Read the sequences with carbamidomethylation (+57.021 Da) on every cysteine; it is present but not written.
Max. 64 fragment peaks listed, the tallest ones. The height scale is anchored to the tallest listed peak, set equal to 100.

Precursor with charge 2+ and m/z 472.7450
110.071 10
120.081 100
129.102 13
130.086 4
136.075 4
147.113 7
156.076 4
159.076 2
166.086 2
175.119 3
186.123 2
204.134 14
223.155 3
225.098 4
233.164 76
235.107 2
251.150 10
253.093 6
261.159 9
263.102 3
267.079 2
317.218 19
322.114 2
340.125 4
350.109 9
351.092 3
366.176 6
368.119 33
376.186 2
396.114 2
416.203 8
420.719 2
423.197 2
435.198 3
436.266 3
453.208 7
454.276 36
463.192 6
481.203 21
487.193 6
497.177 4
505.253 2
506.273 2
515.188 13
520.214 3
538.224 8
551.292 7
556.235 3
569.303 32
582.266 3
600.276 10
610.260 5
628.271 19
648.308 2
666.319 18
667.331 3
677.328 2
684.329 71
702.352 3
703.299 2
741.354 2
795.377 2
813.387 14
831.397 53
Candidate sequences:
1) LFDN[Deamidated]HLGK: 0.99
Mods: deamidation on N4
Explained intensity: 86%
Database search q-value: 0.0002
Residues whose order the peaks leave open: none
Labelled peaks: 147.113 -> y1 | 204.134 -> y2 | 317.218 -> y3 | 454.276 -> y4 | 569.303 -> y5 | 684.329 -> y6 | 831.397 -> y7 | 416.203 -> y7^2 | 261.159 -> b2 | 376.186 -> b3 | 628.271 -> b5 | 741.354 -> b6 | 129.102 -> y1-H2O | 130.086 -> y1-NH3 | 186.123 -> y2-H2O | 436.266 -> y4-H2O | 666.319 -> y6-H2O | 813.387 -> y7-H2O | 610.260 -> b5-H2O | 233.164 -> a2 | 600.276 -> a5 | 223.155 -> HL-CO internal | 225.098 -> N[Deamidated]H-CO internal | 235.107 -> FD-CO internal | 251.150 -> HL internal | 253.093 -> N[Deamidated]H internal | 263.102 -> FD internal | 366.176 -> N[Deamidated]HL internal | 368.119 -> DN[Deamidated]H internal | 423.197 -> N[Deamidated]HLG internal | 481.203 -> DN[Deamidated]HL internal | 515.188 -> FDN[Deamidated]H internal | 110.071 -> immonium H | 120.081 -> immonium F

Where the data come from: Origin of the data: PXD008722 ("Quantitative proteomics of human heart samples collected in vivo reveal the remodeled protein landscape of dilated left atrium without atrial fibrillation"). The sample was obtained from Homo sapiens. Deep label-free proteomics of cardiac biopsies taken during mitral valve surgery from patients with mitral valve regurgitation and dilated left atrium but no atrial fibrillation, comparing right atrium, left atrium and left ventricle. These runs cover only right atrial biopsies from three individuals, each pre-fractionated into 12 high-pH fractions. Recorded for this sample: material: right atrium biopsy; clinical group: mitral valve regurgitation; fraction: 8. The peptides come from proteins digested with trypsin. Precursors were fragmented using HCD; instrument: Q Exactive.